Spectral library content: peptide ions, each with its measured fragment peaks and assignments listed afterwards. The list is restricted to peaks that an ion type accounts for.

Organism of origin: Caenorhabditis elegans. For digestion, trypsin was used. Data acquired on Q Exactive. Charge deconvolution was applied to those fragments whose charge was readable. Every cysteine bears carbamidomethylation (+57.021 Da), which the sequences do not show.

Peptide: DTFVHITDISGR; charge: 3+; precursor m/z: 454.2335
158.092 = 5 = y1-NH3
175.119 = 20 = y1
189.087 = 18 = a2
190.088 = 4 = a2 M+1
319.172 = 19 = y3
432.252 = 6 = y4
440.734 = 3 = y8-H2O++
449.738 = 21 = y8++
547.279 = 4 = y5
614.818 = 6 = y11-NH3++
648.330 = 35 = y6
761.409 = 23 = y7
1245.640 = 100 = y11
Posterior probability: 99%